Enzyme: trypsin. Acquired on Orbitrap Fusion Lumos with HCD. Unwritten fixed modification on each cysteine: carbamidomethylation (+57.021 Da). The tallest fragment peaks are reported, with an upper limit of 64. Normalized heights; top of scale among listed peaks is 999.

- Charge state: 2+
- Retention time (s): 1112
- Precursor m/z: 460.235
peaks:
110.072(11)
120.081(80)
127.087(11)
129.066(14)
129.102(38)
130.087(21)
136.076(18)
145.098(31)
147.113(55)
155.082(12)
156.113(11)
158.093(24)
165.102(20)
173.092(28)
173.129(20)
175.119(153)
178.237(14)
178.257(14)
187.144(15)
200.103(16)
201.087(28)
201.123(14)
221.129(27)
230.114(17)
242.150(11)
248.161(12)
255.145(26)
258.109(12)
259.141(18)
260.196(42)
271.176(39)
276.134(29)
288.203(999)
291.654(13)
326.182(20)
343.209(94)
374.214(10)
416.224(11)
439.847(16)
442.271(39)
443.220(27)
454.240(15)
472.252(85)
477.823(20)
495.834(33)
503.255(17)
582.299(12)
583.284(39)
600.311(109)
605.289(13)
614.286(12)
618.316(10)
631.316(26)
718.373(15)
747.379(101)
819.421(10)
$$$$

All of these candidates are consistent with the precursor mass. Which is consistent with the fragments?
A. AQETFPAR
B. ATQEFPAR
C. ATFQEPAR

C, i.e. ATFQEPAR.

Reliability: 99%
Fragment ions: F immonium = 120.081, a_2 = 145.098, b_2-H2O = 155.082, y_1-NH3 = 158.093, b_2 = 173.092, y_1 = 175.119, y_5-H2O(2+) = 291.654, y_3-NH3 = 326.182, y_3 = 343.209, y_4-H2O = 454.240, y_4 = 472.252, y_5-H2O = 582.299, y_5-NH3 = 583.284, y_5 = 600.311, y_6 = 747.379